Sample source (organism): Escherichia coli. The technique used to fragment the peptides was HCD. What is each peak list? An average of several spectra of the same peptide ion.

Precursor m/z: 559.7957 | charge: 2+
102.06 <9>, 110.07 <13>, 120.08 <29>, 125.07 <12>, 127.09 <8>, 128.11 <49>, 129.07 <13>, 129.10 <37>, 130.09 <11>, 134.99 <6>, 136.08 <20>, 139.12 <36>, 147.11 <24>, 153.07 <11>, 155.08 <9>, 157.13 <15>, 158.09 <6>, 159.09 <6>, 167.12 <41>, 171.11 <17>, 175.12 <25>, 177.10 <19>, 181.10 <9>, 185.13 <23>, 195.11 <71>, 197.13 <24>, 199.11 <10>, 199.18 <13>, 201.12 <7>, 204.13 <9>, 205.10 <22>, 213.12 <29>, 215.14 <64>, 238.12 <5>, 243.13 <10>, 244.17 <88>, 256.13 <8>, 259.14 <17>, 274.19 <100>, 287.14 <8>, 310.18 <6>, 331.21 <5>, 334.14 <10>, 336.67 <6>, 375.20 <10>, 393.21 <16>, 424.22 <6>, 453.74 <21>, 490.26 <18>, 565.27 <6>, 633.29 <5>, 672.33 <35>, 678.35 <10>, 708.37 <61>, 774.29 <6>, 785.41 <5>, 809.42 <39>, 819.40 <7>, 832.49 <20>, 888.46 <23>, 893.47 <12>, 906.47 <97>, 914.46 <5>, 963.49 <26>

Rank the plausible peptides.
(ac)-LGPTFATDVR [0.99]

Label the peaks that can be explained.
y(2) (274.19), y(8) (906.47), b(2)-18 (195.11), y(6) (708.37), a(1) (128.11), y(7) (809.42), b(2) (213.12), F immonium (120.08), y(9) (963.49), y(1) (175.12), a(2) (185.13), y(8)-18 (888.46), y(8)^2 (453.74), y(4) (490.26), internal-PT-28 (171.11), b(4)-18 (393.21), internal-PT (199.11), internal-PT-18 (181.10), internal-GP (155.08), internal-GPT (256.13), internal-GP-28 (127.09), b(3) (310.18), y(1)-17 (158.09), internal-PTFATD (633.29), internal-GPT-18 (238.12)

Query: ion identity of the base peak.
The signal at m/z 274.19 is annotated y(2): the last 2 residues (VR), charge 1+.

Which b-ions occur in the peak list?
b2 and b3.

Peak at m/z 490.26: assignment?
The peak at m/z 490.26 is the ion y(4), which here means the last 4 residues (TDVR), charge 1+.